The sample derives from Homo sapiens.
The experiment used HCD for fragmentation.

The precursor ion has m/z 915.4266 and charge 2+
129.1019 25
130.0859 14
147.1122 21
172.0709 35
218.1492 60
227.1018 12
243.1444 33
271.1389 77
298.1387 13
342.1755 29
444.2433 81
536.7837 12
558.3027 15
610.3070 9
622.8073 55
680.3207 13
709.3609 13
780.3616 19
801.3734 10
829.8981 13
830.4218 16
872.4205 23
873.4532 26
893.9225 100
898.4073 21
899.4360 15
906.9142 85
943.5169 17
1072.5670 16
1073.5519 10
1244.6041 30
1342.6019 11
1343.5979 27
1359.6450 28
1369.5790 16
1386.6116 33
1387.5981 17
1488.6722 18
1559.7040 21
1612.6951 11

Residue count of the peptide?
Number of residues: 17.

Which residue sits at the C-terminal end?
It is lysine (K).

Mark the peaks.
129.1019 = y1-H2O | 130.0859 = y1-NH3 | 147.1122 = y1 | 172.0709 = b2 | 218.1492 = y2 | 227.1018 = EP internal | 243.1444 = a3 | 271.1389 = b3 | 298.1387 = PEA internal | 342.1755 = b4 | 444.2433 = y4 | 536.7837 = y9^2 | 622.8073 = y11^2 | 680.3207 = y12^2 | 780.3616 = y14^2 | 829.8981 = y15^2 | 906.9142 = parent-NH3^2 | 943.5169 = y8 | 1072.5670 = y9 | 1244.6041 = y11 | 1342.6019 = y12-NH3 | 1359.6450 = y12 | 1369.5790 = b13-NH3 | 1386.6116 = b13 | 1488.6722 = y13 | 1559.7040 = y14 | 1612.6951 = b15

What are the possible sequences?
1. [Carbamyl]-GAVAEDGDELRTEPEAK: 0.99

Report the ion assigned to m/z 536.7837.
The annotation at m/z 536.7837 is y9^2, which stands for the last 9 residues (ELRTEPEAK), charge 2+.

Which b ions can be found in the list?
b2, b3, b4, b13 and b15.

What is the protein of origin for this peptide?
DNA repair nuclease/redox regulator APEX1 (APEX1, P27695), residues 8 to 24.